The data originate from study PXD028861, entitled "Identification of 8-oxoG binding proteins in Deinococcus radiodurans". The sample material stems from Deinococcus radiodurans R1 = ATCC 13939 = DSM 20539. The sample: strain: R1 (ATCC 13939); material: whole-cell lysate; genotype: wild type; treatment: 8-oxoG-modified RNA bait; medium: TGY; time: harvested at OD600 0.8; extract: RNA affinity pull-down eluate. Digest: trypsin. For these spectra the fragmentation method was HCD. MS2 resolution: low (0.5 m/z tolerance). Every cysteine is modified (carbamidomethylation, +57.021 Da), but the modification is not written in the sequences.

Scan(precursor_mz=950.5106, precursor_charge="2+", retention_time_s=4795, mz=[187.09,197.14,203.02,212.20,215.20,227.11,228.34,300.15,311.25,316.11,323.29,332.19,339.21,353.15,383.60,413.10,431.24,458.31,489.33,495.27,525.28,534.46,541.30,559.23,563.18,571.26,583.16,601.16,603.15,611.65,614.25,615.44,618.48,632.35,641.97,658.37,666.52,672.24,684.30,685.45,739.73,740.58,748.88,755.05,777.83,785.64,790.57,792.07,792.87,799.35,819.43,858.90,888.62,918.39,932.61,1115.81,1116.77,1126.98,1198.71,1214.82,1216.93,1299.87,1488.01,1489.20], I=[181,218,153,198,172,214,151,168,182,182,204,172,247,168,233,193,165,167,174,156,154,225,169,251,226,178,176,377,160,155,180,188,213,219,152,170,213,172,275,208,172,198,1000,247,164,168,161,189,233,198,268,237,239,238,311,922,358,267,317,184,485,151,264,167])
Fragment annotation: [(187.09, "b(2)"), (300.15, "b(3)"), (571.26, "b(6)"), (666.52, "b(7)-18"), (785.64, "b(8)"), (1115.81, "y(11)"), (1116.77, "y(11) iso1"), (1216.93, "y(12)"), (1488.01, "y(15)"), (1489.20, "y(15) iso1")]
Candidates:
#1 GELIGTLTPSLASGTNVNR (0.90)
Modifications: none
Molecular formula: C80H138N24O29
Calculated monoisotopic mass: 1899.0062 Da
Precursor mass error: +0.3 ppm
Share of listed intensity explained: 21%
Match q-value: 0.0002
Protein's organism: Deinococcus radiodurans